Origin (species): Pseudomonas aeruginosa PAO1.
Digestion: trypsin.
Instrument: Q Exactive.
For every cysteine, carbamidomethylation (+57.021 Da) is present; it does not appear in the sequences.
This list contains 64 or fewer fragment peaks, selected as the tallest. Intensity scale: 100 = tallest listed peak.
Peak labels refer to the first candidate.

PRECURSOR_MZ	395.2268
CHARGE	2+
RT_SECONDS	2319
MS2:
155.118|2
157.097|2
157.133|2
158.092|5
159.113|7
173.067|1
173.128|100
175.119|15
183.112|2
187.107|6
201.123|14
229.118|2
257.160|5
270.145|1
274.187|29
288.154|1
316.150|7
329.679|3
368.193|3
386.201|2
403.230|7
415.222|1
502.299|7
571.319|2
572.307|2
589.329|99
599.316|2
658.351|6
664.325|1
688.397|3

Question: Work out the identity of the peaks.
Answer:
y1 +R: 175.119
y2 +V: 274.187
y3 +E: 403.230
y4 +V: 502.299
y5 +S: 589.329
y6 +V: 688.397
b2 +TV: 201.123
b3 +S: 288.154
y1-NH3: 158.092
y2-NH3: 257.160
y3-NH3: 386.201
y5-H2O: 571.319
y5-NH3: 572.307
b2-H2O: 183.112
b3-H2O: 270.145
a2: 173.128
internal VS-CO: 159.113
internal VS: 187.107
internal VE: 229.118
internal SVE: 316.150

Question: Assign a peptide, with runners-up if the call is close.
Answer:
1. TVSVEVR 99%

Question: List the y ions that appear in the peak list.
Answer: y1, y2, y3, y4, y5 and y6.

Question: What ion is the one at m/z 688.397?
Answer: The peak at m/z 688.397 comes from y6, that is, the last 6 residues (VSVEVR), charge 1+.

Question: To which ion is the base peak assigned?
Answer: At m/z 173.128: a2, corresponding to the first 2 residues (TV), charge 1+, minus CO.

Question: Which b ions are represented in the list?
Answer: b2 and b3.